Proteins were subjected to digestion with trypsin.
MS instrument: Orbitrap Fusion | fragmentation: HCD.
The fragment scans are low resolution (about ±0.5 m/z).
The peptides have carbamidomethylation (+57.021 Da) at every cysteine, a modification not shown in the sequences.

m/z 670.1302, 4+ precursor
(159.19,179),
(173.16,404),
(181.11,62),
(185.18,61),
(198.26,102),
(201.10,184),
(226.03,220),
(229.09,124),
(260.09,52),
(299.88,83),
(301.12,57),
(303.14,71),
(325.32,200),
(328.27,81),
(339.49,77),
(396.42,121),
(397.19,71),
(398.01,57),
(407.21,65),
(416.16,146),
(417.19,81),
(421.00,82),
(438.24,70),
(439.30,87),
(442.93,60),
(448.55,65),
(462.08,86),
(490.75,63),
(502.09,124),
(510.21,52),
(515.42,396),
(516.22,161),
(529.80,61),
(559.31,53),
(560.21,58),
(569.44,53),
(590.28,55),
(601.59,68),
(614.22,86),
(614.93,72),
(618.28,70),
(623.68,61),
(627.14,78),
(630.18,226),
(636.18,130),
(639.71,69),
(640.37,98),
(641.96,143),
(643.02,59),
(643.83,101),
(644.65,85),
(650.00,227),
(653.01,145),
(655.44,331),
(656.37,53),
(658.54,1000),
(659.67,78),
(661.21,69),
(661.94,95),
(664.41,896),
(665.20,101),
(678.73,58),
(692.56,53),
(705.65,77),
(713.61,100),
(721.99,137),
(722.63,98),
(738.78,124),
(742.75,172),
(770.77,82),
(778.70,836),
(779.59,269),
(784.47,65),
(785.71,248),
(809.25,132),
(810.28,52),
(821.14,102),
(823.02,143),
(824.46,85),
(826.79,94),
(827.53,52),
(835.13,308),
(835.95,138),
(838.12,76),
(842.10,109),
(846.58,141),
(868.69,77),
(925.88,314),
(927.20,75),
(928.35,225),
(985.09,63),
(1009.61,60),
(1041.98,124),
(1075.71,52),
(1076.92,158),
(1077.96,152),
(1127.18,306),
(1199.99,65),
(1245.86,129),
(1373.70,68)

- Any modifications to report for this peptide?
  No modifications to list.

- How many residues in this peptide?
  Length: 24 residues.

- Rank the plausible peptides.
  TVPQVALNWLLSRPTVCNIVIGAR
ID confidence: confident

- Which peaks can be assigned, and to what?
  778.70 (y14++) | 173.16 (a2) | 515.42 (y5) | 835.13 (y15++) | 928.35 (y16++) | 201.10 (b2) | 159.19 (immonium W) | 516.22 (y5 13C) | 1076.92 (y19++) | 416.16 (y4) | 653.01 (b12-H2O++) | 721.99 (y13++) | 1041.98 (y18++) | 229.09 (y2-NH3) | 661.94 (b12++) | 826.79 (y22+++ or y15-NH3++) | 303.14 (y3) | 985.09 (y17++) | 1009.61 (b9)

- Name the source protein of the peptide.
  Aldo/keto reductase (BK022_13730, A0A1S1P582), residues 269 to 292; it is shared, with other genes numbering 1.

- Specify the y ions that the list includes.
  y3, y4, y5, y13, y14, y15, y16, y17, y18 and y19.